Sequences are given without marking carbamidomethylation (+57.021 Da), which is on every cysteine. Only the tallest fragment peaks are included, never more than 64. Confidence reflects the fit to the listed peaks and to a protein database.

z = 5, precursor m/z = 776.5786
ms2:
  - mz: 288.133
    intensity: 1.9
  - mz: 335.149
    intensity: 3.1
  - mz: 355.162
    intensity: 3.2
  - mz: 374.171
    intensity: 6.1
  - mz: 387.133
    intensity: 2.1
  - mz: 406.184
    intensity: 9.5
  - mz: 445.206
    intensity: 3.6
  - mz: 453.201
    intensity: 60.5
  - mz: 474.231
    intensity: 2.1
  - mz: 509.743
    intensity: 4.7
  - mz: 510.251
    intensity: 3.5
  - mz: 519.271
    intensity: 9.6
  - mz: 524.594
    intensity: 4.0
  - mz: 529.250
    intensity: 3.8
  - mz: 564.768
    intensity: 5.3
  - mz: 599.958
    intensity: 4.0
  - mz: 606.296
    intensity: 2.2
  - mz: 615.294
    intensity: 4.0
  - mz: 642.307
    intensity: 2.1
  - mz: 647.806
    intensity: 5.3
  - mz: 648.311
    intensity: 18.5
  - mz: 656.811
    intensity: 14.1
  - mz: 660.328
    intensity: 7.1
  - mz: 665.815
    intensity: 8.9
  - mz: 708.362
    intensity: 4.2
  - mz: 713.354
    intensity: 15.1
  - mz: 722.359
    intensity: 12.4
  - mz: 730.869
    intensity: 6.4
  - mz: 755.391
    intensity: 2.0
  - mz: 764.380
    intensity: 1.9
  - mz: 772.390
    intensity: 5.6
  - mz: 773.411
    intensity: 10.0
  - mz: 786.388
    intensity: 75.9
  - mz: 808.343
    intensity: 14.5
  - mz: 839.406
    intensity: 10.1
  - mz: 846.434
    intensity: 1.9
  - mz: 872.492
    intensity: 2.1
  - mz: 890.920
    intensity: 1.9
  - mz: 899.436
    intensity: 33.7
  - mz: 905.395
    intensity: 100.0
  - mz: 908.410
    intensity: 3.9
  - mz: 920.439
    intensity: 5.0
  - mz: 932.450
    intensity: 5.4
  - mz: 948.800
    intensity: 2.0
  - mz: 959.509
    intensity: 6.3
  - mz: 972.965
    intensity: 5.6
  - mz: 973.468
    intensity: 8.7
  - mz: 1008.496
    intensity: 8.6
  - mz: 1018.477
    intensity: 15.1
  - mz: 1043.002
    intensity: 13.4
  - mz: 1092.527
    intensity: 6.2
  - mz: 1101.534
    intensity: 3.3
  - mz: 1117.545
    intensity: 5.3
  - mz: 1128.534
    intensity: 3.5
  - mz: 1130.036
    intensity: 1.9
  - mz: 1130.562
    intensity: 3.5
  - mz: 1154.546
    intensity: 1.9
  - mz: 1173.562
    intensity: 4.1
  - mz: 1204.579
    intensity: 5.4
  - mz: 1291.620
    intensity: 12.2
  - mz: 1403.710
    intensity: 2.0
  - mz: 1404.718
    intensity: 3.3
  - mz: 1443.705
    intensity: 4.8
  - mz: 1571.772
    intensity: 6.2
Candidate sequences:
#1 DVFHNHGIHATTIQPEFASVGSK[+114.0429]SSVLPCELACR (99%)
Chemical formula: C167H260N50O53S2
Theoretical neutral mass: 3877.8628 Da
Mass error: -1.6 ppm
Cleavages seen: 23 of 33
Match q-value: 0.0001
Protein match: Proton-coupled zinc antiporter SLC30A1 (Slc30a1, Q60738)
Position in protein: 400-433
Protein's organism: Mus musculus
Stretches of unproven order: D1-I8, P15-E16, S19-V20, C33-R34
Annotation: 335.149 = y2; 355.162 = internal QPE; 374.171 = internal PEF; 387.133 = internal PCE; 406.184 = y3; 445.206 = internal PEFA; 453.201 = y7++; 474.231 = internal GSK[+114.0429]S; 509.743 = y8++; 519.271 = y4; 524.594 = b14+++; 529.250 = b9++; 564.768 = b10++; 599.958 = b16+++; 606.296 = b11-H2O++; 615.294 = b11++; 648.311 = y5; 656.811 = b12-H2O++; 665.815 = b12++; 713.354 = b13-H2O++; 722.359 = b13++; 786.388 = b14++; 808.343 = y6; 839.406 = y14++; 890.920 = b16-NH3++; 899.436 = b16++; 905.395 = y7; 920.439 = b8; 932.450 = y16++; 972.965 = b17++; 973.468 = b17++ 13C; 1008.496 = b18++; 1018.477 = y8; 1043.002 = b19-H2O++; 1092.527 = b20-H2O++; 1101.534 = b20++; 1117.545 = y9; 1128.534 = b10; 1130.036 = b21++; 1154.546 = y20++; 1173.562 = b22++; 1204.579 = y10; 1291.620 = y11; 1443.705 = b13; 1571.772 = b14

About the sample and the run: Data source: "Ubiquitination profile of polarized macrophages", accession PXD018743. The sample was sourced from Mus musculus. Recorded for this sample: material: macrophages; treatment: interleukin-4; extract: K-ε-GG ubiquitin remnant peptide enrichment. The proteins had been digested by trypsin. Instrument = Q Exactive; fragmentation = HCD.